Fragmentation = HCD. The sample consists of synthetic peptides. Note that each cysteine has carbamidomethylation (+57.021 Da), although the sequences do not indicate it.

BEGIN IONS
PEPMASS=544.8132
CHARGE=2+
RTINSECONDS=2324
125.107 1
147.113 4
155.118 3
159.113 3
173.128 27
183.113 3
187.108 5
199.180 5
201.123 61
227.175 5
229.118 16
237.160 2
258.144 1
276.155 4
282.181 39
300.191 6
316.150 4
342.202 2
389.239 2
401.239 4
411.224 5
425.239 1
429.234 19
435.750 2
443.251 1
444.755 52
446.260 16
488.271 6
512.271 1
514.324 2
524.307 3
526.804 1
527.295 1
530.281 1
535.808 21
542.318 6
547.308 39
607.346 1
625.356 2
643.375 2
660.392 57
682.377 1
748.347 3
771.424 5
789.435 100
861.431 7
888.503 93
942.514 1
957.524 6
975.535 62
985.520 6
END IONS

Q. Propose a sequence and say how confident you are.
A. {"LSVEITGLEK": "firm"}

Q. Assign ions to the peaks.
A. 147.113 is y1 | 159.113 is int(SV-CO) | 173.128 is a2 | 183.113 is b2-H2O | 187.108 is int(SV) | 201.123 is b2 | 229.118 is int(VE) | 258.144 is y2-H2O | 276.155 is y2 | 282.181 is b3-H2O | 300.191 is b3 | 316.150 is int(SVE) | 342.202 is int(VEI) | 389.239 is y3 | 401.239 is a4 | 411.224 is b4-H2O | 429.234 is b4 | 435.750 is y8-H2O^2 | 443.251 is int(VEIT) | 444.755 is y8^2 | 446.260 is y4 | 488.271 is y9^2 | 514.324 is a5 | 524.307 is b5-H2O | 530.281 is y5-NH3 | 535.808 is precursor-H2O^2 | 542.318 is b5 | 547.308 is y5 | 625.356 is b6-H2O | 660.392 is y6 | 682.377 is b7-H2O | 771.424 is y7-H2O | 789.435 is y7 | 888.503 is y8 | 942.514 is b9 | 957.524 is y9-H2O | 975.535 is y9